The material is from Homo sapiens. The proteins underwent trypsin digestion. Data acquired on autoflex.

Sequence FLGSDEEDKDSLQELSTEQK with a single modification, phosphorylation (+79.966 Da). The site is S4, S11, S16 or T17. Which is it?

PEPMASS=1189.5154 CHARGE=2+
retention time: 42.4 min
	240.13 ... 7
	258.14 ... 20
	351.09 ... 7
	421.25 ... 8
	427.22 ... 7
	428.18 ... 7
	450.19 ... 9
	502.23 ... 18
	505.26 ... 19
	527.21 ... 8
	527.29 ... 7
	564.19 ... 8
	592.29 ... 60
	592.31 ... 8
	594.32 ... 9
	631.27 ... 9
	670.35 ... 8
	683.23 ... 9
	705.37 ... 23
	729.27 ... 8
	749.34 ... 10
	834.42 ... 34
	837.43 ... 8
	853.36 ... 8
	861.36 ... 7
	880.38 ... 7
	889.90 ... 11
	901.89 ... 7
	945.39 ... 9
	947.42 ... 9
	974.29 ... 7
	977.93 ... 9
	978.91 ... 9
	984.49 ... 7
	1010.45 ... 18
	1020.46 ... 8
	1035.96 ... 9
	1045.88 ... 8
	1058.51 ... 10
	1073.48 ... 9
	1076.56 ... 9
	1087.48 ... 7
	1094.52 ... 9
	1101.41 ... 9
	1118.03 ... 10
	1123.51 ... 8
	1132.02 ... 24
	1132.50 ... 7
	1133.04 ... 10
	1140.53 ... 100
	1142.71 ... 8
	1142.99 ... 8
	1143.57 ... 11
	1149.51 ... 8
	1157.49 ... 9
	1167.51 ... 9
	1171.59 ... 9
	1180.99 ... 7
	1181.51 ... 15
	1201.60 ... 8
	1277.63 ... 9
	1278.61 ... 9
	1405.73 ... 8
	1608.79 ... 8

Modified at S4: FLGS[Phospho]DEEDKDSLQELSTEQK. Supporting ion data: y15++ at 889.90, b9 at 1101.41 and y11 at 1277.63. Fit: S4, not S11. A modification at S4 accounts for y5 at 592.29, y6 at 705.37 and y7 at 834.42, whereas one at S16 does not. The site that agrees with y5 at 592.29, y6 at 705.37 and y7 at 834.42 is S4 and not T17.

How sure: 98%
Marked peaks:
precursor-H3PO4++ 1140.53
y5 592.29
y7 834.42
y6 705.37
y2-NH3 258.14
y4 505.26
b5-H3PO4 502.23
y18-H3PO4++ 1010.45
y15++ 889.90
b9 1101.41
b6-H3PO4 631.27
b17-H2O++ 978.91
y11 1277.63
y16++ 947.42
y12 1405.73
precursor-NH3++ 1180.99